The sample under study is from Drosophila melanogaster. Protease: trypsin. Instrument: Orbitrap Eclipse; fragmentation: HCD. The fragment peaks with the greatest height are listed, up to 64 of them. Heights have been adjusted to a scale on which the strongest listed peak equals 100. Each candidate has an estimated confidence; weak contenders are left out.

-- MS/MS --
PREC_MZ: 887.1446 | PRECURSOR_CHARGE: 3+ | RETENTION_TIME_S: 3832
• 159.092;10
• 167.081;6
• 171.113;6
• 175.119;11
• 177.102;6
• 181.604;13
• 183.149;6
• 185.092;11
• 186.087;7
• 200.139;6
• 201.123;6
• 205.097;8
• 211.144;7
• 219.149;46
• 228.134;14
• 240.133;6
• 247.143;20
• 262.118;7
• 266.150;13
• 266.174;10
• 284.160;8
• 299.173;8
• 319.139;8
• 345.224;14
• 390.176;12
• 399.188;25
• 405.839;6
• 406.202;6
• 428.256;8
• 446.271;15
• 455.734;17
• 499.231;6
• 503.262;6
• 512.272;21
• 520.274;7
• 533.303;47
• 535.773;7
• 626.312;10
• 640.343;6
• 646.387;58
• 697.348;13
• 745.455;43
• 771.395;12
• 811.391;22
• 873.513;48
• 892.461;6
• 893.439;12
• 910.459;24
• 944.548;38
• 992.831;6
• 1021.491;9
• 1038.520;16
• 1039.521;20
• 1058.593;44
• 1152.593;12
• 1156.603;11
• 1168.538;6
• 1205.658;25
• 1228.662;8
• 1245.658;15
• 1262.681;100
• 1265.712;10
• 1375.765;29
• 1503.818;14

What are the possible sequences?
FVPSVDINANVQIGFNAQVLSTGLR (secure)

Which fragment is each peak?
y12 = 1262.681; y6 = 646.387; y8 = 873.513; y5 = 533.303; a2 = 219.149; y10 = 1058.593; y7 = 745.455; y9 = 944.548; y13 = 1375.765; y11 = 1205.658; int(PSVD) = 399.188; int(PSVDI) = 512.272; b2 = 247.143; b10-H2O = 1039.521; y4 = 446.271; y12-NH3 = 1245.658; y14 = 1503.818; int(IN) = 228.134; y3 = 345.224; int(VPS-H2O) = 266.150; int(GFNA) = 390.176; b11 = 1156.603; int(PS) = 185.092; y1 = 175.119; int(PSVDIN) = 626.312; int(GF) = 205.097; int(VPS) = 284.160; int(GFN) = 319.139; y4-H2O = 428.256; int(FN) = 262.118; int(NA) = 186.087; int(IN-CO) = 200.139; int(GF-CO) = 177.102; int(IG) = 171.113; int(LS) = 201.123; int(PS-H2O) = 167.081

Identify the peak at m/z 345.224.
Peak m/z 345.224 -> y3: the last 3 residues (GLR), charge 1+.